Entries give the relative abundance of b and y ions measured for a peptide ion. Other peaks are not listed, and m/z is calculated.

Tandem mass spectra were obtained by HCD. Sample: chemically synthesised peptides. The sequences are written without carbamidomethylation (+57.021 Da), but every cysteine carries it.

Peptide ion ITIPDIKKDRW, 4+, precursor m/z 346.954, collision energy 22
peak(205.097, 1) y1
peak(215.139, 77) b2
peak(282.505, 170) y6^3+
peak(302.664, 3) y4^2+
peak(328.223, 2) b3
peak(353.198, 77) y8^3+
peak(361.198, 10) y2
peak(366.711, 37) y5^2+
peak(390.893, 27) y9^3+
peak(423.253, 70) y6^2+
peak(424.575, 9) y10^3+
peak(476.225, 11) y3
peak(480.767, 33) y7^2+
peak(529.293, 1000) y8^2+
peak(540.303, 4) b5
peak(585.835, 11) y9^2+
peak(604.320, 24) y4
peak(732.415, 11) y5
peak(845.499, 8) y6
peak(960.526, 3) y7

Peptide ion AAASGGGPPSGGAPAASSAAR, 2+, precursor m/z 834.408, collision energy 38
peak(143.081, 219) b2
peak(175.119, 259) y1
peak(214.119, 101) b3
peak(246.156, 51) y2
peak(317.193, 51) y3
peak(404.225, 70) y4
peak(415.194, 23) b6
peak(472.215, 41) b7
peak(491.257, 139) y5
peak(550.278, 213) y13^2+
peak(562.294, 111) y6
peak(569.268, 35) b8
peak(598.805, 1000) y14^2+
peak(633.331, 64) y7
peak(730.384, 968) y8
peak(801.421, 172) y9
peak(858.443, 206) y10
peak(915.464, 428) y11
peak(1002.496, 366) y12
peak(1099.549, 766) y13
peak(1196.602, 344) y14
peak(1253.623, 145) y15
peak(1310.645, 106) y16
peak(1367.666, 101) y17
peak(1454.698, 53) y18

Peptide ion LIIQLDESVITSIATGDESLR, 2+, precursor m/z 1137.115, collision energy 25
peak(227.175, 87) b2
peak(340.259, 73) b3
peak(468.318, 100) b4
peak(504.278, 80) y4
peak(581.402, 107) b5
peak(676.326, 285) y6
peak(696.429, 96) b6
peak(777.374, 432) y7
peak(825.472, 181) b7
peak(848.411, 750) y8
peak(912.504, 148) b8
peak(961.495, 244) y9
peak(1011.572, 221) b9
peak(1024.031, 90) y19^2+
peak(1048.527, 614) y10
peak(1124.656, 247) b10
peak(1149.575, 1000) y11
peak(1225.704, 113) b11
peak(1262.659, 977) y12
peak(1361.727, 213) y13
peak(1448.759, 400) y14
peak(1577.802, 108) y15
peak(1692.829, 349) y16
peak(1805.913, 226) y17
peak(1933.971, 71) y18

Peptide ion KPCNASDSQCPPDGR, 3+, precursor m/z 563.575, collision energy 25
peak(226.155, 21) b2
peak(232.140, 64) y2
peak(271.140, 389) y5^2+
peak(347.167, 25) y3
peak(351.155, 127) y6^2+
peak(387.166, 24) b7^2+
peak(415.185, 30) y7^2+
peak(430.682, 45) b8^2+
peak(444.220, 133) y4
peak(494.711, 124) b9^2+
peak(541.273, 1000) y5
peak(571.266, 16) b5
peak(574.727, 272) b10^2+
peak(658.298, 44) b6
peak(701.304, 290) y6
peak(773.325, 86) b7
peak(780.812, 16) y14^2+
peak(860.357, 61) b8
peak(988.415, 165) b9
peak(1148.446, 97) b10